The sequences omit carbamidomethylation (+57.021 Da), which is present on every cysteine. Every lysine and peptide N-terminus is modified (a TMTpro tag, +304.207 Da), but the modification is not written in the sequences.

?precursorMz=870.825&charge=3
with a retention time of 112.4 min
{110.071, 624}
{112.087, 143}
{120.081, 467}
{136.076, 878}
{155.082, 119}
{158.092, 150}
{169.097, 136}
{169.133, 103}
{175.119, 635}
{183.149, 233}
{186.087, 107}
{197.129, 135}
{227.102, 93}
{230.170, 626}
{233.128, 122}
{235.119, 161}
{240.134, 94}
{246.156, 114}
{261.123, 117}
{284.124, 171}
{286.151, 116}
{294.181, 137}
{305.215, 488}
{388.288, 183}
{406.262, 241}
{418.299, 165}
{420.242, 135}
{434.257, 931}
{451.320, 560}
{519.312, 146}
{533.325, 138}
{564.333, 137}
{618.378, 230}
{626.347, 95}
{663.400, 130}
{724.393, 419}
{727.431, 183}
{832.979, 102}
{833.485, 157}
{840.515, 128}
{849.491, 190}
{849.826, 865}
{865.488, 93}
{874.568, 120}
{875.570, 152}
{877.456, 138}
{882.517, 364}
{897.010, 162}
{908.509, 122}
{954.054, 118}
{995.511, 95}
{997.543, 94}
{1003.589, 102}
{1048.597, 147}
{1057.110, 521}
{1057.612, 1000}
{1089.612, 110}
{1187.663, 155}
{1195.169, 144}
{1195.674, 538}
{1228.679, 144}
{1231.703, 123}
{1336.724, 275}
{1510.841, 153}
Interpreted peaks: 175.119 is y1 +R | 434.257 is b1 +E | 727.431 is b4 +PPV | 840.515 is b5 +L | 832.979 is b12 2+ | 897.010 is b13 2+ +Q | 158.092 is y1-NH3 | 286.151 is y2-NH3 | 882.517 is y8-CH4SO | 997.543 is y9-CH4SO | 1336.724 is y12-CH4SO | 406.262 is a1 | 849.491 is precursor-CH4SO 3+ | 112.087 is imm R-NH3 | 305.215 is whole tag | 833.485 is b12 2+ M+1
Best candidate: EPPVLITRPLEDQLVM(ox)VGQR (90%)
Bonds covered: 6 of 19
From protein: Myosin-binding protein C, cardiac-type (MYBPC3, Q14896)
Location: 451-470
Observed mass: 2609.453 Da

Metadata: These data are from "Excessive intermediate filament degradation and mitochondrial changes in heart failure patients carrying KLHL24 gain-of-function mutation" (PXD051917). Taxonomy: Homo sapiens. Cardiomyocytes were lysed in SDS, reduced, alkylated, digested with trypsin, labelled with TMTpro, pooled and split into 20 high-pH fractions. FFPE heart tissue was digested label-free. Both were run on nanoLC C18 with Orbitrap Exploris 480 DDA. The proteins had been digested by trypsin. Spectra were recorded on Orbitrap Exploris 480 using HCD fragmentation.